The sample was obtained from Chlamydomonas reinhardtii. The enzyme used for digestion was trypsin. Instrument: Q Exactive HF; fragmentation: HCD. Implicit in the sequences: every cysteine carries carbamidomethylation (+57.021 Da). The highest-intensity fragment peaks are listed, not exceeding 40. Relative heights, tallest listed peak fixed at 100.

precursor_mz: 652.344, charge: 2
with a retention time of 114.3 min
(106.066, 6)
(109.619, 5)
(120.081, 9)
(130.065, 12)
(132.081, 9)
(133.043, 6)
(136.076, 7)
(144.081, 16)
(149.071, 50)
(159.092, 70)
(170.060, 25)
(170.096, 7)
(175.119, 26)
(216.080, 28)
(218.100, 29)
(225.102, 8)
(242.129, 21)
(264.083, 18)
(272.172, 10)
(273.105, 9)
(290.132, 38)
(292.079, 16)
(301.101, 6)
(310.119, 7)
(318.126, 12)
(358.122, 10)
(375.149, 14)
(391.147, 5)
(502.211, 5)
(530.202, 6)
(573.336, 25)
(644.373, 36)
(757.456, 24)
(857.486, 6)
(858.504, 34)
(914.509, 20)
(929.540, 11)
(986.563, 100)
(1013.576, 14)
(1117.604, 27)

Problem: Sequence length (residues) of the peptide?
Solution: The peptide has 12 residues.

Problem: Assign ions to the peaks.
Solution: y1 = 175.12, y5 = 573.34, y6 = 644.37, y7 = 757.46, y8 = 858.50, y9 = 929.54, y10 = 986.56, y11 = 1117.60, b2 = 318.13, b3 = 375.15, a2 = 290.13, immonium W = 159.09

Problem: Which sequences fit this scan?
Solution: WMGATLAGLVER
Confidence: 0.99